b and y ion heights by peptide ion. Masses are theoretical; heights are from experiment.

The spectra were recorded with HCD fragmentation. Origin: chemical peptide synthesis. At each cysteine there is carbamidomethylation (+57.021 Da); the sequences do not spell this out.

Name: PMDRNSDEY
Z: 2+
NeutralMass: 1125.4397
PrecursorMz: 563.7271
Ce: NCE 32
1) 182.081[60] y1
2) 229.101[9] b2
3) 307.639[2] b5 2+
4) 311.124[3] y2
5) 344.127[4] b3
6) 351.155[6] b6 2+
7) 408.669[82] b7 2+
8) 473.190[33] b8 2+
9) 500.229[6] b4
10) 614.271[5] b5
11) 701.304[9] b6
12) 783.327[12] y6
13) 816.331[100] b7
14) 898.354[56] y7
15) 945.373[59] b8
16) 1029.394[71] y8

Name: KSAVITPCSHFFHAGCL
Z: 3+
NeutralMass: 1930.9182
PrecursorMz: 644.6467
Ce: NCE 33
1) 132.102[37] y1
2) 216.134[25] b2
3) 287.171[12] b3
4) 292.133[50] y2
5) 349.154[6] y3
6) 386.240[25] b4
7) 420.191[12] y4
8) 494.727[6] y8 2+
9) 499.324[19] b5
10) 541.277[12] b10 2+
11) 557.250[37] y5
12) 600.372[19] b6
13) 614.811[12] b11 2+
14) 618.258[12] y10 2+
15) 666.784[100] y11 2+
16) 688.345[12] b12 2+
17) 704.318[25] y6
18) 717.308[44] y12 2+
19) 756.874[12] b13 2+
20) 773.850[6] y13 2+
21) 823.384[12] y14 2+
22) 851.387[19] y7
23) 988.446[12] y8
24) 1075.478[12] y9
25) 1332.561[31] y11

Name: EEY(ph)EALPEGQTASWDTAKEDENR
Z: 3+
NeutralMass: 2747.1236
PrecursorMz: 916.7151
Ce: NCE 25
1) 502.122[2] b3
2) 631.165[1] b4
3) 675.800[1] y11 2+
4) 702.202[6] b5
5) 761.842[3] y13 2+
6) 815.286[6] b6
7) 825.871[1] y14 2+
8) 854.382[5] y15 2+
9) 918.903[2] y16 2+
10) 967.430[100] y17 2+
11) 1023.972[14] y18 2+
12) 1059.490[6] y19 2+
13) 1124.012[2] y20 2+
14) 1245.526[1] y21 2+

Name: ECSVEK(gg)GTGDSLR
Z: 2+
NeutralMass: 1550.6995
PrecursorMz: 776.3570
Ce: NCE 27
1) 175.119[9] y1
2) 290.081[11] b2
3) 375.235[18] y3
4) 377.113[10] b3
5) 476.181[8] b4
6) 538.770[6] y9 2+
7) 547.283[21] y5
8) 588.304[5] y10 2+
9) 605.224[4] b5
10) 631.820[17] y11 2+
11) 648.331[15] y6
12) 705.353[100] y7
13) 711.836[9] y12 2+
14) 847.361[12] b6
15) 947.490[52] y8
16) 1076.533[65] y9
17) 1175.601[14] y10
18) 1262.634[33] y11

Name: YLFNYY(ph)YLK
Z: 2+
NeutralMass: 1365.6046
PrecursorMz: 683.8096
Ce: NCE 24
1) 147.113[6] y1
2) 260.197[2] y2
3) 277.155[47] b2
4) 423.260[3] y3
5) 424.223[6] b3
6) 538.266[3] b4
7) 545.736[23] y7 2+
8) 602.278[7] y8 2+
9) 666.290[13] y4
10) 701.329[2] b5
11) 829.353[18] y5
12) 943.396[37] y6
13) 1090.464[100] y7
14) 1107.422[2] b7
15) 1203.549[8] y8
16) 1220.506[2] b8

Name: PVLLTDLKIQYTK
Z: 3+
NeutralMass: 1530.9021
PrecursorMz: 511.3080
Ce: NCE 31
1) 147.113[17] y1
2) 197.128[53] b2
3) 248.160[13] y2
4) 310.213[28] b3
5) 326.687[1] y5 2+
6) 390.734[15] y6 2+
7) 411.224[12] y3
8) 423.297[8] b4
9) 447.276[56] y7 2+
10) 504.790[6] y8 2+
11) 524.344[3] b5
12) 539.282[16] y4
13) 555.314[34] y9 2+
14) 561.350[1] b10 2+
15) 611.856[40] y10 2+
16) 639.371[22] b6
17) 652.366[42] y5
18) 668.398[100] y11 2+
19) 717.932[29] y12 2+
20) 752.455[3] b7
21) 780.461[17] y6
22) 893.545[7] y7
23) 1008.572[8] y8
24) 1109.620[17] y9
25) 1222.704[4] y10

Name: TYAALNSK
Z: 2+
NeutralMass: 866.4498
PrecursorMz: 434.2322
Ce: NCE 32
1) 147.113[7] y1
2) 234.145[22] y2
3) 265.118[24] b2
4) 336.155[4] b3
5) 348.188[42] y3
6) 461.272[27] y4
7) 532.309[31] y5
8) 603.346[100] y6
9) 766.409[9] y7

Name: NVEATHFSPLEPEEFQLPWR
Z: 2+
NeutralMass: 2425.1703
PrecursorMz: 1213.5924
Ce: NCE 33
1) 175.119[20] y1
2) 214.119[39] b2
3) 343.161[24] b3
4) 414.198[27] b4
5) 458.251[59] y3
6) 515.246[16] b5
7) 571.335[13] y4
8) 652.305[47] b6
9) 699.394[12] y5
10) 799.373[56] b7
11) 846.462[17] y6
12) 886.405[36] b8
13) 975.505[15] y7
14) 1201.600[100] y9
15) 1225.585[21] b11
16) 1330.643[19] y10
17) 1540.779[57] y12
18) 1627.812[47] y13
19) 1774.880[15] y14

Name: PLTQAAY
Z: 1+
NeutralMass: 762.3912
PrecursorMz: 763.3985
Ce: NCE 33
1) 182.081[21] y1
2) 211.144[77] b2
3) 253.118[13] y2
4) 312.192[85] b3
5) 324.155[8] y3
6) 440.250[96] b4
7) 452.214[10] y4
8) 511.287[100] b5
9) 553.262[5] y5
10) 582.325[40] b6

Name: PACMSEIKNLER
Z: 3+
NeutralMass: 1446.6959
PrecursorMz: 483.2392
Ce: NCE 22
1) 169.097[20] b2
2) 175.119[7] y1
3) 266.148[1] y4 2+
4) 304.162[3] y2
5) 329.128[7] b3
6) 330.195[11] y5 2+
7) 386.737[54] y6 2+
8) 417.246[5] y3
9) 459.215[1] b8 2+
10) 460.168[4] b4
11) 494.775[8] y8 2+
12) 516.236[2] b9 2+
13) 531.289[35] y4
14) 547.200[3] b5
15) 560.295[17] y9 2+
16) 572.778[1] b10 2+
17) 640.310[100] y10 2+
18) 659.383[11] y5
19) 675.829[85] y11 2+
20) 676.243[12] b6
21) 772.468[2] y6
22) 789.327[9] b7
23) 917.422[1] b8
24) 988.542[2] y8

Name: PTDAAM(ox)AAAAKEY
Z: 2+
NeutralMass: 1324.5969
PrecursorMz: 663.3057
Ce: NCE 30
1) 182.081[13] y1
2) 199.108[52] b2
3) 314.135[70] b3
4) 385.172[50] b4
5) 439.219[46] y3
6) 456.209[33] b5
7) 510.256[28] y4
8) 572.769[100] b12 2+
9) 581.293[33] y5
10) 603.244[15] b6
11) 652.330[26] y6
12) 674.281[20] b7
13) 723.367[30] y7
14) 745.319[28] b8
15) 816.356[46] b9
16) 870.403[20] y8
17) 887.393[43] b10
18) 941.440[30] y9
19) 1127.504[52] y11
20) 1228.551[33] y12